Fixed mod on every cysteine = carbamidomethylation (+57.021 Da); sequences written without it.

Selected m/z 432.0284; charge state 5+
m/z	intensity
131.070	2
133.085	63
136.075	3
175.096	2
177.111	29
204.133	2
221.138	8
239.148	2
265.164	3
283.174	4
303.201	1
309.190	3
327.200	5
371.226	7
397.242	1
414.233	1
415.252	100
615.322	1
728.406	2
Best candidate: YPRPTLPAYM[+15.9949]T[-18.0106]PIEPQVGK
Probability: 20%
Alternatives: YPRPTLPAYM[+15.9949]TPIE[-18.0106]PQVGK, 10%
The doubt is over which residue is modified.
Precursor neutral mass: 2155.106 Da
Marked peaks (first sequence): 204.133 (y2) | 303.201 (y3) | 615.322 (b5) | 728.406 (b6) | 414.233 (y4-NH3) | 136.075 (imm(Y))

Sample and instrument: The specimen is from Nitrososphaera viennensis EN76. Sample conditions: strain: EN76; material: membrane protein complex (ammonia monooxygenase band); treatment: DSSO cross-linking; medium: freshwater medium with ammonium chloride and pyruvate, continuous culture; extract: DDM membrane extract, BN-PAGE band 7. Digestion protease: trypsin. Acquisition details: instrument Q Exactive HF, fragmentation HCD.